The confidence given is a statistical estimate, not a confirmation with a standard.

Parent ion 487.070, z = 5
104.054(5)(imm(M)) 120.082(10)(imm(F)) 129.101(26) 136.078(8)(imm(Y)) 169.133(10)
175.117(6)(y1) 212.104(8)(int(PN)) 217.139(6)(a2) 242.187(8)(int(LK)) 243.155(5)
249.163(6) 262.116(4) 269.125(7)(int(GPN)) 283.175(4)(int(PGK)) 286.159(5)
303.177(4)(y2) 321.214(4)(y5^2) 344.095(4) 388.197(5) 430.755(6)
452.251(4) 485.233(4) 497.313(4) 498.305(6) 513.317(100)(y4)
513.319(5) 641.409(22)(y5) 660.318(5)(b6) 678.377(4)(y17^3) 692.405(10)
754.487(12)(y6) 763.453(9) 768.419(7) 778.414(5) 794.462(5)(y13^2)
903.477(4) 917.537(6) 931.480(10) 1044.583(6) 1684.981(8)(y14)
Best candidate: IMGPNFSPGKKEDLYLKPIQR [high, 90%]
Molecular formula: C111H179N29O30S
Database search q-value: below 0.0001

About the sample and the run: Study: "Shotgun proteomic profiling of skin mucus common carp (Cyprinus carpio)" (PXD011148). The sample originates from Cyprinus carpio. Proteolytic enzyme: trypsin. Measured on TripleTOF 5600.